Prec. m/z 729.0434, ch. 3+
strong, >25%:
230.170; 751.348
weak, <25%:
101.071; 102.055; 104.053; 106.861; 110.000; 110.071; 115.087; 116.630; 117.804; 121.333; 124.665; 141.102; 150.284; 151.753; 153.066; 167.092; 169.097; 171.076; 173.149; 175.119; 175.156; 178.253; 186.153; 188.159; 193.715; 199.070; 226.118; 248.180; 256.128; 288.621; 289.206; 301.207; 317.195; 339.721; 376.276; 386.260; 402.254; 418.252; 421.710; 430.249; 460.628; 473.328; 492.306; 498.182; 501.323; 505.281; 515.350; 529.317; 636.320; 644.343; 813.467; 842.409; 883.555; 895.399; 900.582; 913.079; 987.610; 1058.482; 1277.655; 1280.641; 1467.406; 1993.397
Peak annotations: 175.119 y1+, 900.582 y6+, 987.610 y7+, 418.252 b2+, 505.281 b3+, 636.320 b4+, 751.348 b5+, 895.399 b7+, 515.350 y2-NH3+, 883.555 y6-NH3+, 289.206 a1+, 256.128 int. SPA, 102.055 immonium E, 104.053 immonium M, 230.170 tag ion
Peptide: [TMT6plex]-STSMDSGSSESPASLK[TMT6plex]R
Confidence: almost certain
Alternative assignments: -
PTMs: a TMT 6/10/11-plex tag on the N-terminus and a TMT 6/10/11-plex tag on K16
Formula: C83[13C]8H155N23[15N]2O34S
Matched intensity: 41%
Bond coverage: 8 of 16
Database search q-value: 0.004
Source protein: Intersectin-1 (ITSN1, Q15811)
Protein positions: 976-992
Protein's organism: Homo sapiens
Observed mass: 2184.108 Da
Residues whose order the peaks leave open: S1-T2, S6-G7, S8-E10, P12-K16

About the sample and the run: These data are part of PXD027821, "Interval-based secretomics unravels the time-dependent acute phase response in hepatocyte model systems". Sample from Homo sapiens. Sample details: material: secretome (cell culture supernatant). Digested with trypsin. Tandem mass spectra were obtained on Q Exactive.